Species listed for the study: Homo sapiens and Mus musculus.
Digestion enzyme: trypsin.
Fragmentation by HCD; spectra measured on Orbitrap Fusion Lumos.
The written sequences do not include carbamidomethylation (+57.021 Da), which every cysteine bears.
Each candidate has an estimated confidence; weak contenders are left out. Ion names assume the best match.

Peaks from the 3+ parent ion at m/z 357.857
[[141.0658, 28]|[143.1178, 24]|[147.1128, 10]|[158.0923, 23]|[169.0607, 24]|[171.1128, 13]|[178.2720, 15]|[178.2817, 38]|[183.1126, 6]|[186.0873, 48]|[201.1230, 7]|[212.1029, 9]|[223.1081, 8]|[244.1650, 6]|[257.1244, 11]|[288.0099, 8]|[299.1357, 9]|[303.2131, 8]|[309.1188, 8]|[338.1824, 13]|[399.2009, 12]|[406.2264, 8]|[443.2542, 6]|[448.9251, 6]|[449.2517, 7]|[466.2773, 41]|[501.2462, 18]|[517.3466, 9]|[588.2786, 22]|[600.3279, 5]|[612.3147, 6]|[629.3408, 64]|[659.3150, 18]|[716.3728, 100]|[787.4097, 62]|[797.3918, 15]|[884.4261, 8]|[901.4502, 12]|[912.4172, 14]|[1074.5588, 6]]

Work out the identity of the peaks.
y1 +K = 147.1128; y2 +R = 303.2131; y3 +Y = 466.2773; y4 +Y = 629.3408; y5 +S = 716.3728; y6 +A = 787.4097; y7 +N = 901.4502; b2 +VA = 171.1128; y3-NH3 = 449.2517; y4-NH3 = 612.3147; y7-NH3 = 884.4261; b4-H2O = 338.1824; b6-H2O = 588.2786; a2 = 143.1178; internal AN-CO = 158.0923; internal AN = 186.0873; internal ANA = 257.1244

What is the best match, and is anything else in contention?
* VANASYYRK | 99%

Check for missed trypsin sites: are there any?
1 found, after R8.

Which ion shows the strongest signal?
mz=716.3728; ion=y5; description=the last 5 residues (SYYRK), charge 1+

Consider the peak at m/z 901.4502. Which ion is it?
At m/z 901.4502: y7, corresponding to the last 7 residues (NASYYRK), charge 1+.

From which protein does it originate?
U2 snRNP-associated SURP motif-containing protein (U2SURP, O15042, Homo sapiens), residues 609 to 617 (shared; other genes: 1).